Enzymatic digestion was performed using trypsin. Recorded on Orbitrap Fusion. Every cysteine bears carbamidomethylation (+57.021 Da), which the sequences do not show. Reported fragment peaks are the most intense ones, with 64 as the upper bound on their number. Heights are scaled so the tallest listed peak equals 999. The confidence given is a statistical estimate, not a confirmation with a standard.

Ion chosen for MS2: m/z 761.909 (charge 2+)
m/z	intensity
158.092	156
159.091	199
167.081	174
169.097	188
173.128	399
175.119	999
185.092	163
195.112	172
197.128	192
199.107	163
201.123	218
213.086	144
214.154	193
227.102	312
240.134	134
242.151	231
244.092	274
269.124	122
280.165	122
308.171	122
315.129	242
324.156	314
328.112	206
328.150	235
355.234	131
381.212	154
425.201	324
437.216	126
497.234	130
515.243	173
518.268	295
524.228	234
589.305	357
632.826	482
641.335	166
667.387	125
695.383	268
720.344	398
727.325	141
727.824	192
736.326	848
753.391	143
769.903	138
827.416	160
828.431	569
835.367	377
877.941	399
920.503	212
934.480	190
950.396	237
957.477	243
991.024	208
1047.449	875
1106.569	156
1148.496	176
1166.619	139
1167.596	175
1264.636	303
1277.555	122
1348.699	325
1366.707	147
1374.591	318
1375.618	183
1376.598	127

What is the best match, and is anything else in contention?
1. AGLPAREPQWLER, 0.99

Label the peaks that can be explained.
y1 175.119
y6 828.431
y7 957.477
y10^2 641.335
b3 242.151
b7 695.383
b9 920.503
b10 1106.569
b12 1348.699
y1-17 158.092
y9-18 1166.619
y9-17 1167.596
y10-17 1264.636
y10-17^2 632.826
a3 214.154
a7 667.387
prec-17^2 753.391
imm(W) 159.091
Likely interfering peptide: TVQDAPSLPPETPDDMASNAAR [z=3] - b2 201.123, b5 515.243, y5 518.268, y6 589.305, y7 720.344, y8 835.367, y9 950.396, y10 1047.449, y11 1148.496, y13 1374.591